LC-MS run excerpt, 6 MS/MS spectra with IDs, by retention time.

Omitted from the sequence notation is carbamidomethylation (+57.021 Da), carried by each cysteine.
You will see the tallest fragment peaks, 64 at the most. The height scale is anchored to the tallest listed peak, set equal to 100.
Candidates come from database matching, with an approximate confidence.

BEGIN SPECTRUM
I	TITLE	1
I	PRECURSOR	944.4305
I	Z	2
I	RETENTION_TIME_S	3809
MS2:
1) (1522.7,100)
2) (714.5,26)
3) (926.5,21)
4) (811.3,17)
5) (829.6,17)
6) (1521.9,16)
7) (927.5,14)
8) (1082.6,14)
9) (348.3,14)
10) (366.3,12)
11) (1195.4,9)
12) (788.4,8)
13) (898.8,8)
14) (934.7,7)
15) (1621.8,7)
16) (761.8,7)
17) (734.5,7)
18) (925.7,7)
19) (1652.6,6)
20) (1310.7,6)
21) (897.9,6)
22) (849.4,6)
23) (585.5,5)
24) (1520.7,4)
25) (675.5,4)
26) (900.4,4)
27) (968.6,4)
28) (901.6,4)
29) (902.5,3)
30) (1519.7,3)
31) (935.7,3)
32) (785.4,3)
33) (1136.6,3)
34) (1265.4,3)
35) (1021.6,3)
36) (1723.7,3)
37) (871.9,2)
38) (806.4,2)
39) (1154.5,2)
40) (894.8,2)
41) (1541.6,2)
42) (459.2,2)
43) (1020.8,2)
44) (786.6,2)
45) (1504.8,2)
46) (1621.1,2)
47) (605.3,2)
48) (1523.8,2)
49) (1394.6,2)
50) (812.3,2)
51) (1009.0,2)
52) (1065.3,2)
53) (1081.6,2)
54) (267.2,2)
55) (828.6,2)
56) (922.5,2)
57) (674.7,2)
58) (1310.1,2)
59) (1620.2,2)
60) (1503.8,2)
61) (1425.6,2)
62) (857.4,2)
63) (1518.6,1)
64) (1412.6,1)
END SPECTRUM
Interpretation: EHVPDDINLDEEEEAK[Label:13C(6)]
Certainty: 90%
Runners-up: none in contention
Organism: Saccharomyces cerevisiae
Assignments: 968.6: y8, 1082.6: y9 +N, 1195.4: y10 +I, 1310.7: y11 +D, 1522.7: y13 +PD, 761.8: y13++, 1621.8: y14 +V, 811.3: y14++, 366.3: b3 +EHV, 806.4: b7, 348.3: b3-H2O, 675.5: b6-H2O, 788.4: b7-H2O, 1523.8: y13 M+1

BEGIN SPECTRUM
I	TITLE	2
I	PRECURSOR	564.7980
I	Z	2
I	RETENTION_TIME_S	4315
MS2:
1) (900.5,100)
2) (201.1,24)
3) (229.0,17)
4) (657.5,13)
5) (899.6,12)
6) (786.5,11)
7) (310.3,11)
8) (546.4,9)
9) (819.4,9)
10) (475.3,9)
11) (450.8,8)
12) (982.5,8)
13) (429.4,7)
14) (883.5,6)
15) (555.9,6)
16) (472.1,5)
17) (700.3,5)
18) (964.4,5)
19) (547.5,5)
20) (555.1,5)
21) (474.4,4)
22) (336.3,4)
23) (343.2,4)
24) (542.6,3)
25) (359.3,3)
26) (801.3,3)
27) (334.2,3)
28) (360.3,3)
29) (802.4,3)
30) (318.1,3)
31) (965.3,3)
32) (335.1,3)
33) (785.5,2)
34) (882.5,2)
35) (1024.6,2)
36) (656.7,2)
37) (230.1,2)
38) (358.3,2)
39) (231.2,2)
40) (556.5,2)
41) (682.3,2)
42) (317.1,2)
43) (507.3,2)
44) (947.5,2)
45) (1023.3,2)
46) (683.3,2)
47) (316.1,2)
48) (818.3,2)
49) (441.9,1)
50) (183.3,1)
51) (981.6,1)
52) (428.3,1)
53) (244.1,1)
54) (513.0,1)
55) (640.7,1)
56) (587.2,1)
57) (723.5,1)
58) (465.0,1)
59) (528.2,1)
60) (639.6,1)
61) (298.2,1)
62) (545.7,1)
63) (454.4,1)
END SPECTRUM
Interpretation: DINEDILYK[Label:13C(6)]
Certainty: 99%
Runners-up: none in contention
Organism: Saccharomyces cerevisiae
Assignments: 429.4: y3 +LYK[Label:13C(6)], 657.5: y5 +DI, 786.5: y6 +E, 900.5: y7 +N, 450.8: y7++, 229.0: b2 +DI, 343.2: b3 +N, 472.1: b4 +E, 700.3: b6 +DI, 882.5: y7-H2O, 883.5: y7-NH3, 201.1: a2, 785.5: a7, 555.9: parent-H2O++

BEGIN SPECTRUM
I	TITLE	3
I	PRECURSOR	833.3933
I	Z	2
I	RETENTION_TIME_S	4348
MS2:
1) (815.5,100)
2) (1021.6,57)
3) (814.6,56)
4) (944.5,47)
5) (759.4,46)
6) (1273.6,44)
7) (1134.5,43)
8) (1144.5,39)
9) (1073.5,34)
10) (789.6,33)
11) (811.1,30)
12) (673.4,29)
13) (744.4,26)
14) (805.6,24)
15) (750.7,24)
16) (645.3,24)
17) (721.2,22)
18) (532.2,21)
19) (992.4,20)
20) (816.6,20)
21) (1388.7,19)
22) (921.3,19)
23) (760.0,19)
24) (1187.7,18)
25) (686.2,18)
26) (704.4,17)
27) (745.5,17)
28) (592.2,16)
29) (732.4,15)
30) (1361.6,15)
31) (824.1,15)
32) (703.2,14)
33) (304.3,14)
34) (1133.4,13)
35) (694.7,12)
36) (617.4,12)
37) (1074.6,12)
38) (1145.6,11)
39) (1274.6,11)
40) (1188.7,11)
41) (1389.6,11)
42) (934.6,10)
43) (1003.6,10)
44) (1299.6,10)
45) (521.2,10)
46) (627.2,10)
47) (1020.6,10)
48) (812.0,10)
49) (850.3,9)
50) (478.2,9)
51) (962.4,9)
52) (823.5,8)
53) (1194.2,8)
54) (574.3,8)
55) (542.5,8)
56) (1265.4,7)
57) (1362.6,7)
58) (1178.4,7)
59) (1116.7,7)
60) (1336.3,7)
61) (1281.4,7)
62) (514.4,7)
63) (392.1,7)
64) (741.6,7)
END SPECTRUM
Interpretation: DSDDVISETSYSTLK[Label:13C(6)]
Certainty: 99%
Runners-up: none in contention
Organism: Saccharomyces cerevisiae
Assignments: 617.4: y5, 704.4: y6 +S, 805.6: y7 +T, 934.6: y8 +E, 1021.6: y9 +S, 1134.5: y10 +I, 532.2: b5, 645.3: b6 +I, 732.4: b7 +S, 962.4: b9 +ET, 1299.6: b12 +SYS, 1003.6: y9-H2O, 1116.7: y10-H2O, 514.4: b5-H2O, 627.2: b6-H2O, 944.5: b9-H2O, 1281.4: b12-H2O

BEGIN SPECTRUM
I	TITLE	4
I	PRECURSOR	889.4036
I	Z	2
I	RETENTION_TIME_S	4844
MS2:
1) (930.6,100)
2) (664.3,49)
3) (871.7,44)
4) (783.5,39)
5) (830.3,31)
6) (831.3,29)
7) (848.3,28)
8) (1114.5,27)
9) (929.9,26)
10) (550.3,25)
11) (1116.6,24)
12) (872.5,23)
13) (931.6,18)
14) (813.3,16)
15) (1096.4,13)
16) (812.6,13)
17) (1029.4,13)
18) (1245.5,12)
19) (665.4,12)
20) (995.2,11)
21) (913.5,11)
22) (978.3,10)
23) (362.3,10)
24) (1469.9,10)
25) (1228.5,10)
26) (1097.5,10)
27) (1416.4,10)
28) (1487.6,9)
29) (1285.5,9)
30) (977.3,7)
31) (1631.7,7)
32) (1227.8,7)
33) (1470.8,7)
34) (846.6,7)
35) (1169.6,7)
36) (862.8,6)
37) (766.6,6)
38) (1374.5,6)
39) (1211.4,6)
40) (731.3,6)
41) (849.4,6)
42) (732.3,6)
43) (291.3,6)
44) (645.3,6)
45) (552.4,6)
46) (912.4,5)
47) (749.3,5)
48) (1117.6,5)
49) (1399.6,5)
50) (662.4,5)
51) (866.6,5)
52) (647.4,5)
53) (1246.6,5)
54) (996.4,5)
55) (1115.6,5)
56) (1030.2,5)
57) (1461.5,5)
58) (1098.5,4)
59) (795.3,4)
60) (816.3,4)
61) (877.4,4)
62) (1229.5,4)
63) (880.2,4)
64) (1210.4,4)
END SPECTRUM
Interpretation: DNSSEESVFLNGMAGSK[Label:13C(6)]
Certainty: 90%
Runners-up: none in contention
Organism: Saccharomyces cerevisiae
Assignments: 783.5: y8, 930.6: y9 +F, 1029.4: y10 +V, 1116.6: y11 +S, 1245.5: y12 +E, 1374.5: y13 +E, 1461.5: y14 +S, 662.4: b6, 749.3: b7 +S, 848.3: b8 +V, 995.2: b9 +F, 912.4: y9-H2O, 913.5: y9-NH3, 1228.5: y12-NH3, 645.3: b6-NH3, 830.3: b8-H2O, 977.3: b9-H2O, 978.3: b9-NH3, 849.4: b8 M+1, 931.6: y9 M+1, 996.4: b9 M+1, 1030.2: y10 M+1, 1117.6: y11 M+1, 1229.5: y12-NH3 M+1, 1246.6: y12 M+1

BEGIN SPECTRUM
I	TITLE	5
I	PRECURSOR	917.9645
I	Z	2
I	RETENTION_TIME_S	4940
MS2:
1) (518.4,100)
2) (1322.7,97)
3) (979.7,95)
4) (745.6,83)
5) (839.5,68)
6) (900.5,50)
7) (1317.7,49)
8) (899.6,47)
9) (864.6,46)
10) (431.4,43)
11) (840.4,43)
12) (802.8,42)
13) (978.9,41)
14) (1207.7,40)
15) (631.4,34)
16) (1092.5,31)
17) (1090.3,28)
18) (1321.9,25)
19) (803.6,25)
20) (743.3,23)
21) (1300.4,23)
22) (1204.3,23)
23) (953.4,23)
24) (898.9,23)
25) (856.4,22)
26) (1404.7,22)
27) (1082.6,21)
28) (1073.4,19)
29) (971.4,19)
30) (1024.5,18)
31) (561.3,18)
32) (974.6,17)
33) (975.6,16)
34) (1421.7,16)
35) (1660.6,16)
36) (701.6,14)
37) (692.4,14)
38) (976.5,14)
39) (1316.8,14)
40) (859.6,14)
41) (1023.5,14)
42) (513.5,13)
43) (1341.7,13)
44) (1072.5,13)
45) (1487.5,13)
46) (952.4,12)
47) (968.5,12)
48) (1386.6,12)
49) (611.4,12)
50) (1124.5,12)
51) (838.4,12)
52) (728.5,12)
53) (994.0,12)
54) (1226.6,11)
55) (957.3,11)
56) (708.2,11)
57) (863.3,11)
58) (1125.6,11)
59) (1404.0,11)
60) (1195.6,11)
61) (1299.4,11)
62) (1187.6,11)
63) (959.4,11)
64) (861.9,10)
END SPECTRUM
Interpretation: IDANVDDIDLNISGAQR[Label:13C(6)]
Certainty: 99%
Runners-up: none in contention
Organism: Saccharomyces cerevisiae
Assignments: 864.6: y8, 979.7: y9 +D, 1092.5: y10 +I, 1207.7: y11 +D, 1322.7: y12 +D, 1421.7: y13 +V, 743.3: b7, 856.4: b8 +I, 971.4: b9 +D, 1404.7: y13-NH3, 611.4: b6-NH3, 838.4: b8-H2O, 839.5: b8-NH3, 953.4: b9-H2O, 840.4: b8-NH3 M+1

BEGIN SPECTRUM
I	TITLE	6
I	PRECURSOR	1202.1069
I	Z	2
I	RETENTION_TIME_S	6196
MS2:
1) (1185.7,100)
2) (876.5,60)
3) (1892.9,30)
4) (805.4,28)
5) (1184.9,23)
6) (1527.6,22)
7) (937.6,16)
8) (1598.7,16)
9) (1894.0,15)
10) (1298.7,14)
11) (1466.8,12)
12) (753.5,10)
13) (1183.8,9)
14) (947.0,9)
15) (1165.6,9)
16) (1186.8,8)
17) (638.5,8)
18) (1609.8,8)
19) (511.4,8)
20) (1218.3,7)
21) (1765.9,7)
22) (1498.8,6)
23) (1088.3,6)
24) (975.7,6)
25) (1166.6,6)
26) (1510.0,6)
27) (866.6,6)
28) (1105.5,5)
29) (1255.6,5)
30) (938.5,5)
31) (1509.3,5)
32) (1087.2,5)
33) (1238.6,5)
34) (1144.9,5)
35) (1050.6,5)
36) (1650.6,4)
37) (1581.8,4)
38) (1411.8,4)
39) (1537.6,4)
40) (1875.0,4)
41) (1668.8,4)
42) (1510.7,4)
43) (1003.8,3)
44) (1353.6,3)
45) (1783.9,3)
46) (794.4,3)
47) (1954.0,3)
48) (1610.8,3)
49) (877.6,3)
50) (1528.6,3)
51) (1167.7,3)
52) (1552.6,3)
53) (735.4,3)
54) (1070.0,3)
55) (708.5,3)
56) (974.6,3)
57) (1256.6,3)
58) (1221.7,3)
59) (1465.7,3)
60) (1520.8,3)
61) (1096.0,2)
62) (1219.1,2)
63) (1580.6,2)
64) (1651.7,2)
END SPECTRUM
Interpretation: NYINDN[Deamidated]GLSLIPLVAPSTTDER
Certainty: 90%
Runners-up: none in contention
Organism: Saccharomyces cerevisiae
Assignments: 708.5: y6, 805.4: y7 +P, 876.5: y8 +A, 1185.7: y11 +PLV, 1298.7: y12 +I, 1498.8: y14 +SL, 1783.9: y17 +N[Deamidated]GL, 735.4: b6, 1105.5: b10, 1527.6: b14, 1598.7: b15 +A, 1510.0: b14-H2O, 1581.8: b15-NH3, 1186.8: y11 M+1, 1528.6: b14 M+1

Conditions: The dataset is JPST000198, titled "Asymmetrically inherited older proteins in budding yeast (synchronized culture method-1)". Organism(s): Saccharomyces cerevisiae. The study looks for older proteins that are asymmetrically kept by budding yeast mother cells during division. Cells were synchronized in G1 with alpha-factor mating pheromone, then grown through one cycle while newly made proteins were labelled with a stable isotope amino acid. Mother and daughter cells were then separated and analysed in three datasets, each split into fractions. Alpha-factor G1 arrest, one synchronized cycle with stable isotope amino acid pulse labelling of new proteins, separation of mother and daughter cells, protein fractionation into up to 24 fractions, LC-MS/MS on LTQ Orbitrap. The sample: material: mother cells; treatment: alpha-factor synchronization; time: one cell cycle after G1 release; fraction: fraction 1. The protein sample was treated with trypsin for digestion. Data acquired on LTQ Orbitrap. Low-resolution MS/MS; allow 0.5 m/z on fragment masses.